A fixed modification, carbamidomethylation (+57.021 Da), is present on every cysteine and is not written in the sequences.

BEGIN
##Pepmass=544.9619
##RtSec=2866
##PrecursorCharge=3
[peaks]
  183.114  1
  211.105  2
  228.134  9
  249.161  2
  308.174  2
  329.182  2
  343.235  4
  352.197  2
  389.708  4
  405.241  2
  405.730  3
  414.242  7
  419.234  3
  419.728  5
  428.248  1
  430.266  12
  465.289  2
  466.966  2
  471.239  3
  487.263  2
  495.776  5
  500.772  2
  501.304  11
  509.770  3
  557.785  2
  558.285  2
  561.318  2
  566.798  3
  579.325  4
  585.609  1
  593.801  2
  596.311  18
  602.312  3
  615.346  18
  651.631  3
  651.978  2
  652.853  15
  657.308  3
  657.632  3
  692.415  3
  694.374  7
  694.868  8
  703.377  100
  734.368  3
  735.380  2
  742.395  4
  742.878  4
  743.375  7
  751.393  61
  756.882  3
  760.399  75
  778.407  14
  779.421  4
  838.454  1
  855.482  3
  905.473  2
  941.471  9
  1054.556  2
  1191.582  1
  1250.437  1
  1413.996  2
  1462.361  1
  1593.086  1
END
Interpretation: INTIHIYYNASPVK
Reliability: near certain, 99%
Chemical formula: C76H117N19O21 | Backbone bonds with an ion: 11 of 13 | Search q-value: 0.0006 | Protein match: Merozoite surface protein MSA180 (PF3D7_1014100, Q8IJQ4) | Residues: 743-756 | Neutral mass: 1631.864 Da | Specificity: one end was not made by the enzyme | Stretches of unproven order: P12-K14
Identified fragments: 211.105 [b2-NH3]; 228.134 [b2]; 308.174 [y6^2+]; 329.182 [b3]; 343.235 [y3]; 352.197 [internal TIH]; 389.708 [y7^2+]; 419.234 [b7-H2O^2+]; 419.728 [b7-NH3^2+]; 430.266 [y4]; 471.239 [y8^2+]; 501.304 [y5]; 509.770 [b8^2+]; 557.785 [b9-H2O^2+]; 558.285 [b9-NH3^2+]; 561.318 [b5-H2O]; 566.798 [b9^2+]; 579.325 [b5]; 593.801 [b10-NH3^2+]; 596.311 [y10^2+]; 602.312 [b10^2+]; 615.346 [y6]; 652.853 [y11^2+]; 692.415 [b6]; 694.374 [y12-H2O^2+]; 694.868 [y12-NH3^2+]; 703.377 [y12^2+]; 735.380 [b13-NH3^2+]; 751.393 [y13-H2O^2+]; 760.399 [y13^2+]; 778.407 [y7]; 838.454 [b7-NH3]; 941.471 [y8]; 1054.556 [y9]

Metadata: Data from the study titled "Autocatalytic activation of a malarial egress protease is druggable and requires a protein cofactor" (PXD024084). The sample analysed here came from Plasmodium falciparum 3D7. The sample: material: schizonts (in human erythrocytes); extract: anti-HA immunoprecipitate, SDS-PAGE gel band; fraction: gel band J. Digestion was done with trypsin. Instrument and fragmentation method: Orbitrap Fusion Lumos, CID.